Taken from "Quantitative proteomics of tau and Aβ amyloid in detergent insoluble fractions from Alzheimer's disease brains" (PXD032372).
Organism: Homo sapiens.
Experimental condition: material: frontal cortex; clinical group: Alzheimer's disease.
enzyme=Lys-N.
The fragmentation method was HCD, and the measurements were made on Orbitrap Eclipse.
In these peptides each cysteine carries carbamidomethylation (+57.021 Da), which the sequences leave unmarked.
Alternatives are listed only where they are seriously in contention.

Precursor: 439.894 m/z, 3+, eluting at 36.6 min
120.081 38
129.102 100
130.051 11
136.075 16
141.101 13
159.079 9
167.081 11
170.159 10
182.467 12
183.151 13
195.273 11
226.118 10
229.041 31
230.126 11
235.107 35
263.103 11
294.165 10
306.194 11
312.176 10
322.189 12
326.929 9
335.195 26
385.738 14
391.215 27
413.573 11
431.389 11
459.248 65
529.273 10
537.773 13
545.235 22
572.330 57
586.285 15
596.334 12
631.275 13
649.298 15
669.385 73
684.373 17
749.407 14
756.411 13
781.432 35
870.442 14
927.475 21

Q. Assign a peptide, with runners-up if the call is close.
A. KDFGNSPLHRF
Estimated confidence: 0.99
Other possibilities: none in contention

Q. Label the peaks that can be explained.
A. 669.39: y5; 459.25: y3; 572.33: y4; 120.08: imm. F; 235.11: internal-DF-28; 335.20: y5(2+); 545.24: b5-17; 927.48: y8; 586.29: y10-18(2+); 649.30: b6; 870.44: y7; 631.28: b6-18; 756.41: y6; 537.77: y9(2+); 322.19: y2; 263.10: internal-DF; 230.13: y3(2+); 529.27: y9-17(2+); 294.17: internal-HR; 226.12: b2-18

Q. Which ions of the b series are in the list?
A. b6.

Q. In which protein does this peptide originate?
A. Polypyrimidine tract-binding protein 2 (PTBP2, Q9UKA9), residues 429 to 439.

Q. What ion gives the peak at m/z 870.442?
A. mz=870.442; ion=y7; description=the last 7 residues (NSPLHRF), charge 1+